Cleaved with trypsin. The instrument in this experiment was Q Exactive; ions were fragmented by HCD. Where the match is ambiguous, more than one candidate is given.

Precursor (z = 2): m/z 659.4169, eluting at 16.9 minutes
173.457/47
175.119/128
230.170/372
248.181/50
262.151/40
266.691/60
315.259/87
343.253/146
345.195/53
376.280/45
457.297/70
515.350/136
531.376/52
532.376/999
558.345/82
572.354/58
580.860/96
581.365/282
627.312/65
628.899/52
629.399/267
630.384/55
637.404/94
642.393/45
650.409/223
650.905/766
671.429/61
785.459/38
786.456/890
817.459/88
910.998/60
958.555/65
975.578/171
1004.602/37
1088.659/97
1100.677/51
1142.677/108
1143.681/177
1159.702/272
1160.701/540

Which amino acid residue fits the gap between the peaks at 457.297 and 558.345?
Delta = 101.048; match: threonine (T) (residue mass 101.048).

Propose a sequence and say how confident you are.
* (tmt)-LNTIDK(tmt)R (confidence 0.99)

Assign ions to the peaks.
175.119: y1; 230.170: tag ion; 315.259: a1; 343.253: b1; 457.297: b2; 515.350: y2-NH3; 532.376: y2; 558.345: b3; 629.399: y3-H2O; 650.409: p-H2O^2+; 650.905: p-NH3^2+; 671.429: b4; 786.456: b5; 958.555: y6-NH3; 975.578: y6